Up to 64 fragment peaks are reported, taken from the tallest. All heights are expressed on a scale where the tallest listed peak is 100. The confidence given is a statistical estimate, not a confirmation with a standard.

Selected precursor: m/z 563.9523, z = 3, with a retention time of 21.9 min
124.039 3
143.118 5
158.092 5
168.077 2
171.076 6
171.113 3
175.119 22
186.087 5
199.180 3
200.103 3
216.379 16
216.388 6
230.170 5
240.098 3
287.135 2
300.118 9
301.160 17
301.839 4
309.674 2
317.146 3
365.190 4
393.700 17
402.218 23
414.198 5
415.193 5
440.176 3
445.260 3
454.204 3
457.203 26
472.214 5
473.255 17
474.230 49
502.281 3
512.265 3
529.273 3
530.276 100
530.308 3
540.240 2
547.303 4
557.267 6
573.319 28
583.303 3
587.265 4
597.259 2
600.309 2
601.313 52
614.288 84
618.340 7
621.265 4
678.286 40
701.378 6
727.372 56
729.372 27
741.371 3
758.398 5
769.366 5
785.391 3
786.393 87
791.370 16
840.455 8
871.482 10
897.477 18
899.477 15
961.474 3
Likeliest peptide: [+229.1629]-GDAGAQGLIGM[+15.9949]P[+15.9949]GER, moderate
Measured neutral mass: 1688.835 Da
Explained peaks:
175.12	y(1)
474.23	y(4)
621.27	y(5)
678.29	y(6)
791.37	y(7)
961.47	y(9)
402.22	b(2)
473.26	b(3)
530.28	b(4)
601.31	b(5)
729.37	b(6)
786.39	b(7)
899.48	b(8)
158.09	y(1)-NH3
287.14	y(2)-NH3
457.20	y(4)-NH3
557.27	y(5)-CH4SO
614.29	y(6)-CH4SO
727.37	y(7)-CH4SO
840.46	y(8)-CH4SO
897.48	y(9)-CH4SO
512.27	b(4)-H2O
583.30	b(5)-H2O
769.37	b(7)-NH3
445.26	a(3)
502.28	a(4)
573.32	a(5)
701.38	a(6)
758.40	a(7)
871.48	a(8)
143.12	internal GL-CO
171.08	internal P[+15.9949]G
171.11	internal GL
186.09	internal QG
200.10	internal AQ
300.12	internal P[+15.9949]GE
230.17	cleaved tag

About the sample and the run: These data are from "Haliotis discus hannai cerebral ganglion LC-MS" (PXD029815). The sample was prepared from Haliotis discus hannai. Recorded for this sample: run type: fraction series; material: cerebral ganglion; time of day: 00:00 (group D) and 12:00 (group L) mixed in TMT set. Enzymatic digestion was performed using trypsin. Fragmentation by HCD; spectra measured on LTQ FT.